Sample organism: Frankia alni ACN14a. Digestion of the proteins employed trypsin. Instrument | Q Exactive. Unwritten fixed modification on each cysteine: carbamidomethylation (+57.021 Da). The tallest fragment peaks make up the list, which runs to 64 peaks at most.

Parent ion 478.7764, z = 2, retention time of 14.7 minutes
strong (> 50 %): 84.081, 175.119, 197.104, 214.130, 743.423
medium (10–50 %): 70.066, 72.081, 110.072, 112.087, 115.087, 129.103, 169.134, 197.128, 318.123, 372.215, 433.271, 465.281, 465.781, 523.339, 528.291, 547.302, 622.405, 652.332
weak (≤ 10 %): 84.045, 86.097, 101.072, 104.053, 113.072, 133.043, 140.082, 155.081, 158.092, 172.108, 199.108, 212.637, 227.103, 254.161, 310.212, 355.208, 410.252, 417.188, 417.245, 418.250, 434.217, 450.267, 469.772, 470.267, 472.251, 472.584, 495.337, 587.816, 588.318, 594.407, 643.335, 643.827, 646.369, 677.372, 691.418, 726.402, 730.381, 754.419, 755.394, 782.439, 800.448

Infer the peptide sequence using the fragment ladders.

The precursor has m/z 478.7764 and charge 2+, which gives a neutral mass of 955.538 Da.

y-ion series, C-terminus onward, starting at 19.018 (water plus a proton):
y1 175.119: +156.101 = R
y3 434.217: +259.098 = maybe C(+57.02) + V, or M + Q; order not shown
y4 547.302: +113.085 = L/I
y5 646.369: +99.067 = V
y6 743.423: +97.054 = P
MH+ minus the last y ion: 213.12 = maybe G + R, or N + V; order not shown

The b-ion series, read from the N-terminus, with a start of 1.007 (one proton):
b2 214.130: +213.123 = maybe G + R, or N + V; order not shown
b4 410.252: +196.122 = maybe P + V; order not shown
b5 523.339: +113.087 = L/I
b6 622.405: +99.066 = V
b7 782.439: +160.034 = C(+57.02)
Beyond the last b ion, up to the whole peptide (MH+, less water): 156.10 = R

Combined: [213.123 Da]PVLVCR. These steps give only the mass of each gap. Mass does not tell L from I, so L stands for either.

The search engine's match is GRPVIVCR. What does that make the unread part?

Gap 213.123 -> GR (213.123)
The peptide's calculated mass is 955.539 Da.

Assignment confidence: secure
Labelled peaks:
m/z 743.423: y6
m/z 197.104: b2-NH3
m/z 214.130: b2
m/z 175.119: y1
m/z 70.066: immonium P
m/z 372.215: y6^2
m/z 547.302: y4
m/z 318.123: y2-NH3
m/z 622.405: b6
m/z 169.134: int PV-CO
m/z 523.339: b5
m/z 112.087: immonium R-NH3
m/z 197.128: int PV
m/z 72.081: immonium V
m/z 133.043: immonium C(cam)
m/z 158.092: y1-NH3
m/z 434.217: y3
m/z 86.097: immonium L/I
m/z 646.369: y5
m/z 470.267: p-NH3^2
m/z 310.212: int PVI
m/z 594.407: a6
m/z 254.161: int RP
m/z 782.439: b7
m/z 726.402: y6-NH3
m/z 450.267: y7^2
m/z 410.252: b4
m/z 495.337: a5
m/z 469.772: p-H2O^2
m/z 417.188: y3-NH3